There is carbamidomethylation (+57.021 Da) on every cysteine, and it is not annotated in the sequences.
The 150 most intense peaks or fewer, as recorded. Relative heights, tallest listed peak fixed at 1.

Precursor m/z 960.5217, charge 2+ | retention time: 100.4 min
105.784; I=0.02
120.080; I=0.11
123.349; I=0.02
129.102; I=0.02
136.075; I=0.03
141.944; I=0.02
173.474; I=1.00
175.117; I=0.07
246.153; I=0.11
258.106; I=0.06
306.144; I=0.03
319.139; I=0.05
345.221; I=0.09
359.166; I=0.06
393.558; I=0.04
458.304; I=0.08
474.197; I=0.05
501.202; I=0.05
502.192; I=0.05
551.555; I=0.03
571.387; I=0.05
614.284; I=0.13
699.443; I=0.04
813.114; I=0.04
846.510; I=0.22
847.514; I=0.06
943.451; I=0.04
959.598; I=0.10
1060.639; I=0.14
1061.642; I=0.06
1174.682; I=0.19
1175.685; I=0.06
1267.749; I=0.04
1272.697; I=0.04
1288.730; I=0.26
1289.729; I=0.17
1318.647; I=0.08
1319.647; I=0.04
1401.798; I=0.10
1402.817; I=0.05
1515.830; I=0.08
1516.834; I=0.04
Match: EAGFNLNNTIFQLLVAR (high)
Chemical formula: C87H138N24O25 | Monoisotopic mass: 1919.0265 Da | Precursor error: +1.2 ppm | Share of listed intensity explained: 53% | Bond coverage: 12 of 16 | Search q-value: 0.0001 | Protein's organism: Labeo rohita | Residues whose order the peaks leave open: E1-G3, F4-N5, T9-I10
Fragment ions: y1 = 175.12 | y2 = 246.15 | y3 = 345.22 | y4 = 458.30 | y5 = 571.39 | y6 = 699.44 | y7 = 846.51 | y9 = 1060.64 | y10 = 1174.68 | y11 = 1288.73 | y12 = 1401.80 | b3 = 258.11 | b5-H2O = 501.20 | b5-NH3 = 502.19 | b6-H2O = 614.28 | internal-GFN = 319.14 | Imm-F = 120.08 | y7 iso1 = 847.51 | y9 iso1 = 1061.64 | y10 iso1 = 1175.69 | y11 iso1 = 1289.73

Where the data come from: The specimen is from Labeo rohita. The sample: material: intestine tissue; treatment: vehicle (PBS injection); time: 48 hours post infection. Proteins were proteolysed with trypsin. Mass spectrometer: Orbitrap Fusion. Fragmentation method: HCD.